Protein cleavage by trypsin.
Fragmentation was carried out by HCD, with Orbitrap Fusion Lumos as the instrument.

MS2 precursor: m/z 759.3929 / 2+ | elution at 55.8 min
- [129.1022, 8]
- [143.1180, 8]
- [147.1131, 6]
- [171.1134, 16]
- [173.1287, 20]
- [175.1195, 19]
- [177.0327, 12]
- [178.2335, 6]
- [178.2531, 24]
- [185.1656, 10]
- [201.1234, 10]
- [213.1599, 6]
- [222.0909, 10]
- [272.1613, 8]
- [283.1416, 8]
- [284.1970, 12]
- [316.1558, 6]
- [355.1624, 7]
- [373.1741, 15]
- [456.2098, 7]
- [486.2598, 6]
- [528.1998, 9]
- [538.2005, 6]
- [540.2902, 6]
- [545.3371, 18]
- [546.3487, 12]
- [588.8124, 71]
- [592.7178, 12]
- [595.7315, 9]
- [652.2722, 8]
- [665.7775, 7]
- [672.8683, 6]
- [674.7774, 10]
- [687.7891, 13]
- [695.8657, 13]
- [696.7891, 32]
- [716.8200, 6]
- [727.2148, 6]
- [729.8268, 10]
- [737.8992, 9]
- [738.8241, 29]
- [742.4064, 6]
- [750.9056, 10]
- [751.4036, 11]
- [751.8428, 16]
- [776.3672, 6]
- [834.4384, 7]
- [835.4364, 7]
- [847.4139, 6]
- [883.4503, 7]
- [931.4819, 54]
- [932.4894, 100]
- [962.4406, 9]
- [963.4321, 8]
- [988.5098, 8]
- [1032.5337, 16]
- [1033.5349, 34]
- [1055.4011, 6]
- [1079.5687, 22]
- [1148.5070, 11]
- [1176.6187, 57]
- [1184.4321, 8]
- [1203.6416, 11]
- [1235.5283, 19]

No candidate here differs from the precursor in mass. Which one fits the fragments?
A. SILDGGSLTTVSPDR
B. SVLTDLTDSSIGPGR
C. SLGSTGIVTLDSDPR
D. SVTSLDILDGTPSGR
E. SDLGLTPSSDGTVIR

E
Series b and y, matched ions: 4 for A, 1 for B, 2 for C, 1 for D and 8 for E.

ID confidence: 98%
Labelled peaks: 931.4819 (y9), 175.1195 (y1), 545.3371 (y5), 1032.5337 (y10), 373.1741 (b4), 355.1624 (b4-H2O), 835.4364 (y8 M+1), 834.4384 (y8), 316.1558 (b3), 486.2598 (b5)